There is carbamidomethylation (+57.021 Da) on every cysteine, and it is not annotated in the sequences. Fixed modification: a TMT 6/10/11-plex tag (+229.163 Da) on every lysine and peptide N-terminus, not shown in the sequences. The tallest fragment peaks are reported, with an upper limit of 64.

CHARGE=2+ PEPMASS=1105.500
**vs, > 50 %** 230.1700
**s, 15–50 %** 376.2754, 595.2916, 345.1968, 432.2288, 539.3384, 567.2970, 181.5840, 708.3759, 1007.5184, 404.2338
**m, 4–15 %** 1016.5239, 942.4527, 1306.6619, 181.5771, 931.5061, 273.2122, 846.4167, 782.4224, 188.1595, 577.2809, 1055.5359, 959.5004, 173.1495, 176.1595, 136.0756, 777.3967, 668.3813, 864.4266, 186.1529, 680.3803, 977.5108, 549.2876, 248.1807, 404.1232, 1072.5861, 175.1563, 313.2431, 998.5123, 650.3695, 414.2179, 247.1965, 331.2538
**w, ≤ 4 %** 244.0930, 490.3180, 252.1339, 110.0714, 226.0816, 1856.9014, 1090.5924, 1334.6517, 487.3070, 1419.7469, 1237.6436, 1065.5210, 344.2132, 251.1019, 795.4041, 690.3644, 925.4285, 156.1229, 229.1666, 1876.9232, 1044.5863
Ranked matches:
* DSYIS(+79.97)S(+79.97)LLCNEYK: 0.99
Matched intensity: 63%; Bonds covered: 10 of 12; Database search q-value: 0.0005; Protein match: Metacaspase-2 (MCA2, Q8IL84); Protein positions: 1374-1386; Taxon: Plasmodium falciparum; Measured neutral mass: 2208.985 Da; Order not fixed by the main ion series: S5-L7
Assigned peaks: 136.0756 is imm Y, 226.0816 is internal NE-H2O, 230.1700 is intact tag, 244.0930 is internal NE, 251.1019 is internal SY, 345.1968 is b1, 376.2754 is y1, 404.1232 is internal CNE, 404.2338 is a2, 414.2179 is b2-H2O, 432.2288 is b2, 539.3384 is y2, 567.2970 is a3, 577.2809 is b3-H2O, 595.2916 is b3, 650.3695 is y3-H2O, 668.3813 is y3, 680.3803 is a4, 690.3644 is b4-H2O, 708.3759 is b4, 777.3967 is b5-H3PO4, 782.4224 is y4, 925.4285 is y5-NH3, 942.4527 is y5, 1055.5359 is y6, 1237.6436 is y8-H3PO4

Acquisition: Species of origin: Plasmodium falciparum 3D7. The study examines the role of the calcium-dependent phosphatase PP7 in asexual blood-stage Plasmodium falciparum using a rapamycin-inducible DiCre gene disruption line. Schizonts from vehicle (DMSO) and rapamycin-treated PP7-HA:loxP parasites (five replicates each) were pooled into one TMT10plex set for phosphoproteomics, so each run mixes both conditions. Sample details: strain: 3D7 DiCre PP7-HA:loxP; material: schizonts (saponin-lysed parasite pellet); medium: RPMI 1640 with Albumax II in human erythrocytes; extract: SMOAC phosphopeptide enrichment, basic reversed-phase fractionation; tmt channels: vehicle (DMSO) vs rapamycin-induced PP7 disruption, 5 each; fraction: fraction 4. The peptides result from digestion with trypsin. Instrument = Orbitrap Eclipse; fragmentation = HCD.